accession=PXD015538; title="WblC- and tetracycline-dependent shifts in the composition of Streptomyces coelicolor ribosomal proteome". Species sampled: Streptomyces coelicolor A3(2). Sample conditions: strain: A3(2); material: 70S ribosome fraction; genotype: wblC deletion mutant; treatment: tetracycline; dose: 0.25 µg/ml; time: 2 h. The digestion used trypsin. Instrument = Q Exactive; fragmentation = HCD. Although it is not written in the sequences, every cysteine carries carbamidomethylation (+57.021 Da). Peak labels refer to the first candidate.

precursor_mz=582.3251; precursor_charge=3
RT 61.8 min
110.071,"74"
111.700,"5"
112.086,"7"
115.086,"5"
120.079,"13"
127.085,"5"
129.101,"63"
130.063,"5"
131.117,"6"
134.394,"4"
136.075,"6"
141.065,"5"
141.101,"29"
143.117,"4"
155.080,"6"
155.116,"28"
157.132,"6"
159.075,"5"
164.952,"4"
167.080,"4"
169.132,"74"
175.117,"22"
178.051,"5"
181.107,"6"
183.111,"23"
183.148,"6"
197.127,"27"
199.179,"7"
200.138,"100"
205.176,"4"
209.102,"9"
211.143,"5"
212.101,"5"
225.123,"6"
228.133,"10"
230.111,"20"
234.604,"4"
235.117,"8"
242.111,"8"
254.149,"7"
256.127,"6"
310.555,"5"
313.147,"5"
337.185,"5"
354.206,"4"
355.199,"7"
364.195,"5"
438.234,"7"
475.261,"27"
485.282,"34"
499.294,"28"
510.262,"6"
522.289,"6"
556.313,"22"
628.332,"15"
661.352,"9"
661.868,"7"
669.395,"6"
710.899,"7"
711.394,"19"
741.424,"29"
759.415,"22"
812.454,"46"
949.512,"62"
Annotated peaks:
230.111 y3+ +PGG
499.294 y5+ +LR
628.332 y6+ +E
741.424 y7+ +I
812.454 y8+ +A
949.512 y9+ +H
475.261 y9++
661.352 y13++
710.899 y14++ +V
759.415 y15++ +P
228.133 b2+ +NI
212.101 y3-H2O+
200.138 a2+
127.085 int PG-CO
141.065 int GT-H2O
155.080 int PG
159.075 int GT
169.132 int PV-CO
181.107 int HA-CO
183.148 int IP-CO
197.127 int PV
209.102 int HA
211.143 int IP
254.149 int PVG
110.071 immonium H
112.086 immonium R-NH3
Best match: NIPVGTTIHAIELRPGG
Match probability: 99%
Lower-ranked matches: n/a
PTMs: none | Chemical formula: C77H129N23O23 | Monoisotopic mass: 1743.9632 Da | Precursor mass error: -5.6 ppm | Intensity explained: 60% | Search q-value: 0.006 | Neutral mass: 1743.953 Da